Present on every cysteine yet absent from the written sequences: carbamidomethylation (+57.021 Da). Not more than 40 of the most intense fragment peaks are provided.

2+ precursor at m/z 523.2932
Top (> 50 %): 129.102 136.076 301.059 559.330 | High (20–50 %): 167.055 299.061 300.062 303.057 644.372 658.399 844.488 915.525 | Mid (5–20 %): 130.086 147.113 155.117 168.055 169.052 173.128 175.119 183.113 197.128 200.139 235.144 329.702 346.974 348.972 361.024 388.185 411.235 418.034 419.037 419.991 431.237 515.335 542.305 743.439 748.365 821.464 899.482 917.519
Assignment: [Gln->pyro-Glu]-QIYVGRAQK, high
PTMs: cyclisation to pyroglutamate on the N-terminus
Calculated monoisotopic mass: 1044.5716 Da
Error: +0.2 ppm
Intensity explained: 45%
Cleavages seen: 4 of 8
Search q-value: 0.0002
Neutral mass: 1044.572 Da
Order taken from the database: Q1-I2, G5-Q8
Peak identities: Y immonium at 136.076; y1-H2O at 129.102; y5 at 559.330; y6 at 658.399; a2 at 197.128; y7 2+ at 411.235; y1 at 147.113; y1-NH3 at 130.086; y5-NH3 at 542.305; b3 at 388.185; y7 at 821.464; y8-NH3 at 917.519; y6 2+ at 329.702

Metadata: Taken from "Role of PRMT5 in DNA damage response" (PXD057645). Organism of origin: Homo sapiens. Experimental condition: treatment: untreated. Digestion of the proteins employed trypsin. Which instrument and fragmentation? Orbitrap Exploris 240 and HCD.